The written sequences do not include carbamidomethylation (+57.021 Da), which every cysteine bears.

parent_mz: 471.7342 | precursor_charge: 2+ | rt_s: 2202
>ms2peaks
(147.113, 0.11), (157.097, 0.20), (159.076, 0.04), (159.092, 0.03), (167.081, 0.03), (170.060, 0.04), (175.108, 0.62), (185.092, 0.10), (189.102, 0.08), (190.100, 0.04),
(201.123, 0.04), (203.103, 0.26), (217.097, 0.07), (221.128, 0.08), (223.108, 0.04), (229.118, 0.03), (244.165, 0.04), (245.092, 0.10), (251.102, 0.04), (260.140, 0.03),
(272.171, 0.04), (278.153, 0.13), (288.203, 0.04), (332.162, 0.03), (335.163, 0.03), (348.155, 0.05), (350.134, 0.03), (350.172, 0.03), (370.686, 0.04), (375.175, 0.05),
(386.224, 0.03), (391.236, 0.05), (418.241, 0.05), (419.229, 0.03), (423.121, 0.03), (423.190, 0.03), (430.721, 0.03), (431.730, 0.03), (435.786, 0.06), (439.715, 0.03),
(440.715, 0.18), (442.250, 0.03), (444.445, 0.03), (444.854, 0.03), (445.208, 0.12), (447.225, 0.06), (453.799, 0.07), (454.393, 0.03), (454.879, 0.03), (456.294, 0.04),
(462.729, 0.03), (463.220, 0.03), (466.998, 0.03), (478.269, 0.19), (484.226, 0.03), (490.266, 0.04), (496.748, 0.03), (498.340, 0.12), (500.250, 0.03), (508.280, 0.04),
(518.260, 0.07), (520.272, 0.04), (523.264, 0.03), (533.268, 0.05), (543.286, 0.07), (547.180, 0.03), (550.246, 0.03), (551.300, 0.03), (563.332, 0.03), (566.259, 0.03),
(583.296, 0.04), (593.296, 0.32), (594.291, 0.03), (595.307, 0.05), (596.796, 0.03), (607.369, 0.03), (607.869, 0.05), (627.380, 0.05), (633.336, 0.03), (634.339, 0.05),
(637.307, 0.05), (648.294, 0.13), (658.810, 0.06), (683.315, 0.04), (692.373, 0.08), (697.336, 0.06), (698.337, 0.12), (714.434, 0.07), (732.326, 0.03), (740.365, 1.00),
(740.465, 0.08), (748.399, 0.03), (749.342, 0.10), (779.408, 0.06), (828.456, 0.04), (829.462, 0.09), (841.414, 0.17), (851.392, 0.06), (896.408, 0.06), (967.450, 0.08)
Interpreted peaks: y6 = 740.365; a2 = 175.108; y5 = 593.296; b2 = 203.103; y4 = 478.269; y7 = 841.414; y2 = 278.153; y1 = 147.113; b2-H2O = 185.092; y3 = 391.236; y6++ = 370.686; internal-SI = 201.123; precursor-H2O++ = 462.729; internal-FDS = 350.134; precursor-NH3++ = 463.220; b3-H2O = 332.162; b3 = 350.172
Match: TTFDSIMK - firm, 99%
Elemental formula: C41H67N9O14S
Precursor error: +1.1 ppm
Share of listed intensity explained: 42%
Bonds covered: 7 of 7
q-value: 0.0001
From protein: Actin (ACT1, P53476)
Location: 278-285
Species: Toxoplasma gondii
Order taken from the database: none

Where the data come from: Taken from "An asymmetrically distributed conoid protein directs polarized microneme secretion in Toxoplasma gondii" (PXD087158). The sample was prepared from Toxoplasma gondii ME49. Proteins were proteolysed with trypsin.